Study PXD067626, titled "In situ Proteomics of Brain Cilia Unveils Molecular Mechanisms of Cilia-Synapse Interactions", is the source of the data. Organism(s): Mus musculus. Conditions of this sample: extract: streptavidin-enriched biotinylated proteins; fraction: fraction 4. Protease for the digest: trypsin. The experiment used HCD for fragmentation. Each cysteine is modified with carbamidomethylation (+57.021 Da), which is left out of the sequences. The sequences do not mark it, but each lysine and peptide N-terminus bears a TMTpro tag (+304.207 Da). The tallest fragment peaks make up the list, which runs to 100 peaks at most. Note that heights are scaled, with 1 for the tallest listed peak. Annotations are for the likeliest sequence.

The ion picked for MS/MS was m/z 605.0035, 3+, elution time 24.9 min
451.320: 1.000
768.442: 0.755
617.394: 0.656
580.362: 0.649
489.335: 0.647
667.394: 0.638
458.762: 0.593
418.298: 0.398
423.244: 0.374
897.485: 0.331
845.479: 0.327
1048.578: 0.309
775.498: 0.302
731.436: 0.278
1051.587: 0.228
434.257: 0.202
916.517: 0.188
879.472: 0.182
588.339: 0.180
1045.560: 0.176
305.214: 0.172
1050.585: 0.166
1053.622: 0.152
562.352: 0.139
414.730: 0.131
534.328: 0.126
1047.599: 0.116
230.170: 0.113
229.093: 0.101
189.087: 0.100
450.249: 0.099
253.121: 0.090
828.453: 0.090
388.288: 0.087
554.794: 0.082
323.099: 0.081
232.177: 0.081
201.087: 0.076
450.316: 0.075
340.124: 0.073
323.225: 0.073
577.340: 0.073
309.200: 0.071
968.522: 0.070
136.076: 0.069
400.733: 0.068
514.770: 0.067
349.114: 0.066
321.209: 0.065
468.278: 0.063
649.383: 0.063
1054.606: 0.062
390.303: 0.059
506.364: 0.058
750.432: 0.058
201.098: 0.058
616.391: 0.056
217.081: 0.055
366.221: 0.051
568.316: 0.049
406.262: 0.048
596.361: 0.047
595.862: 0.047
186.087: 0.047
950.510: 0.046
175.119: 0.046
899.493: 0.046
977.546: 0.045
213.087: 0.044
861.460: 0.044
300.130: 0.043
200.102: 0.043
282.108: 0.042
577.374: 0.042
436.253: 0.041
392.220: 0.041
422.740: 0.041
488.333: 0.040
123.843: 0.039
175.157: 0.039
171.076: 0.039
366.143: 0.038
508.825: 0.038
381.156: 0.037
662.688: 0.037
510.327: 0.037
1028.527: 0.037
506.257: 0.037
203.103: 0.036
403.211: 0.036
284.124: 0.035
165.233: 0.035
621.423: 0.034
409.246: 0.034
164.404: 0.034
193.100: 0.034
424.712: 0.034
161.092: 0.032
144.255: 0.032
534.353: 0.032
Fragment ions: 451.320 [y1 +K], 580.362 [y2 +E], 667.394 [y3 +S], 768.442 [y4 +T], 897.485 [y5 +E], 968.522 [y6 +A], 418.298 [b1 +L], 489.335 [b2 +A], 617.394 [b3 +Q], 731.436 [b4 +N], 845.479 [b5 +N], 916.517 [b6 +A], 1045.560 [b7 +E], 562.352 [y2-H2O], 649.383 [y3-H2O], 750.432 [y4-H2O], 879.472 [y5-H2O], 950.510 [y6-H2O], 828.453 [b5-NH3], 899.493 [b6-NH3], 1028.527 [b7-NH3], 390.303 [a1], 161.092 [internal TS-CO], 171.076 [internal TS-H2O], 186.087 [internal NA], 189.087 [internal TS], 200.102 [internal AQ], 201.087 [internal AE], 201.098 [internal NN-CO], 217.081 [internal SE], 229.093 [internal NN], 300.130 [internal NNA], 305.214 [cleaved tag]
Potential peptides:
1. LAQNNAETSEK (firm)
Molecular formula: C64[13C]14H131N17[15N]4O27
Precursor mass error: +0.7 ppm
Order not fixed by the main ion series: none